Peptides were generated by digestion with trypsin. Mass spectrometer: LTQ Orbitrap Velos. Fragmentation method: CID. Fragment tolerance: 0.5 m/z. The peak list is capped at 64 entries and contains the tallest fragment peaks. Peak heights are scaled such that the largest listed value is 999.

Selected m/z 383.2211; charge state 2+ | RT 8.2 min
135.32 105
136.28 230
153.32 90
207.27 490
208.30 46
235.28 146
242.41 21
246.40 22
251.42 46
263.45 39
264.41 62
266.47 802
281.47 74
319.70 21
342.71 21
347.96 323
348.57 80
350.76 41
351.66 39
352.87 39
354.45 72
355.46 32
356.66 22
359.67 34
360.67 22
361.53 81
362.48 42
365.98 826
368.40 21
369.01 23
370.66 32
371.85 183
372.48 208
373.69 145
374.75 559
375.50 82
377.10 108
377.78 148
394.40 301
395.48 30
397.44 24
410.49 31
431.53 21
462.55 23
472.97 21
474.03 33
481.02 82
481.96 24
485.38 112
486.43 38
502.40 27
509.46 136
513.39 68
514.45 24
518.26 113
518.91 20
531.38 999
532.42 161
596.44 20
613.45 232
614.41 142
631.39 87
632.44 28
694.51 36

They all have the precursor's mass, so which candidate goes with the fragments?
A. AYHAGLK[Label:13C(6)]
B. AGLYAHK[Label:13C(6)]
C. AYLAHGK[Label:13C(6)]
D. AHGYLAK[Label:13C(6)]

Option A. Count of matched b and y ions: 9 for A, 6 for B, 7 for C and 5 for D.

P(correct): 0.95
Marked peaks:
153.32: y1
394.40: y4
531.38: y5
694.51: y6
347.96: y6²⁺
235.28: b2
372.48: b3
613.45: b6
135.32: y1-H2O
207.27: a2
266.47: y2 or y5²⁺
136.28: imm(Y)
395.48: y4 M+1
532.42: y5 M+1